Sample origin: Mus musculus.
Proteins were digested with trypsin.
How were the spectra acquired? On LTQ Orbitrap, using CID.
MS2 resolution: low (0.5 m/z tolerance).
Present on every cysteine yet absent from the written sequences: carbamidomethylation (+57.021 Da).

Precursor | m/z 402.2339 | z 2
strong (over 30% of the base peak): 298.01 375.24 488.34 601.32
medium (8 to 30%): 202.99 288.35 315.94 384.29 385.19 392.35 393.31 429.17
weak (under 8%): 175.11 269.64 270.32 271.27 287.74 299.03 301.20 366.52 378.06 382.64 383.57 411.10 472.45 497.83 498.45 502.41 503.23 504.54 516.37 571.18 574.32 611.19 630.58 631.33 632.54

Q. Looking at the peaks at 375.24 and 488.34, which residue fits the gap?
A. A difference of 113.10 is observed; it matches leucine or isoleucine (L/I), residue mass 113.08.

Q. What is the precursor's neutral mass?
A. 802.453 Da, obtained as 2 × (m/z − 1.00728).

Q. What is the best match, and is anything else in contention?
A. DSLISIR, 0.99

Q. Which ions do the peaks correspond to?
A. y3 = 375.24, y4 = 488.34, y5 = 601.32, y5 2+ = 301.20, b2 = 202.99, b3 = 315.94, b4 = 429.17, b5 = 516.37, y2-H2O = 270.32, b3-H2O = 298.01, b4-H2O = 411.10, b6-H2O = 611.19, y2 or a3 = 288.35, prec-H2O 2+ = 393.31

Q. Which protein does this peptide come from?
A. Metabotropic glutamate receptor 1 (Grm1, P97772), residues 125 to 131.

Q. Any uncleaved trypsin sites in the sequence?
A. The peptide contains none.

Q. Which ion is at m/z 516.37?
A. m/z 516.37 = b5; the first 5 residues (DSLIS), charge 1+.

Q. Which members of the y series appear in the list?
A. y3, y4 and y5.